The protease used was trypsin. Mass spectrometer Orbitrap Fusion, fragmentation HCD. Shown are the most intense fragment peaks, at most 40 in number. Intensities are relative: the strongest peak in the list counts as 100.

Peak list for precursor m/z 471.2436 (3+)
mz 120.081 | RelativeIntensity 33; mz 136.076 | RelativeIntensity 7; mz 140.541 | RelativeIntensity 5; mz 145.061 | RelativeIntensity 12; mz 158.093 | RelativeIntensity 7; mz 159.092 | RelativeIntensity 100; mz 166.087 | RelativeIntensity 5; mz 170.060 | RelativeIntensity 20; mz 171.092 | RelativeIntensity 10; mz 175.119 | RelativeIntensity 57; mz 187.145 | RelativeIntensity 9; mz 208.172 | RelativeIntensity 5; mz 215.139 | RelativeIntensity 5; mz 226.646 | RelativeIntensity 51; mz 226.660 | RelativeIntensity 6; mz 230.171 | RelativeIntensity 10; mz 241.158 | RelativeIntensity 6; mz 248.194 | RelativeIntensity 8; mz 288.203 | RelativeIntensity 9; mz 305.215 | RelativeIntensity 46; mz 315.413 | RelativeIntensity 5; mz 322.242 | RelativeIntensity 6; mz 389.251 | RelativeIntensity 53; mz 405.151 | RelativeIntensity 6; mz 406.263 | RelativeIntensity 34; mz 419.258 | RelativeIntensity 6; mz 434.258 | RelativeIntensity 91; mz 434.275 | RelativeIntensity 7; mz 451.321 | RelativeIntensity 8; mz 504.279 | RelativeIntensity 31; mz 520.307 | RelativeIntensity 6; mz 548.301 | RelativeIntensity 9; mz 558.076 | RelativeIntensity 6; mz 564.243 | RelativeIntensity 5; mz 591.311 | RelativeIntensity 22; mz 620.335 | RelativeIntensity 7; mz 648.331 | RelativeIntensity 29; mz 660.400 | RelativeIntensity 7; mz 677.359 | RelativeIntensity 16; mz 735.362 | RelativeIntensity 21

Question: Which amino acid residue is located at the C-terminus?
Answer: R, that is, arginine.

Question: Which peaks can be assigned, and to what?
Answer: 145.061: internal GS, 158.093: y1-NH3, 159.092: imm. W, 175.119: y1, 187.145: internal TL-CO, 215.139: internal TL, 288.203: y2, 305.215: whole tag, 389.251: y3, 406.263: a1, 434.258: b1, 504.279: y4, 591.311: y5, 620.335: b2, 648.331: y6, 677.359: b3, 735.362: y7

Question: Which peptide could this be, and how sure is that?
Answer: (tmtpro)-EWGSGSDTLR [very high, 99%]

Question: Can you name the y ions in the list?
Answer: y1, y2, y3, y4, y5, y6 and y7.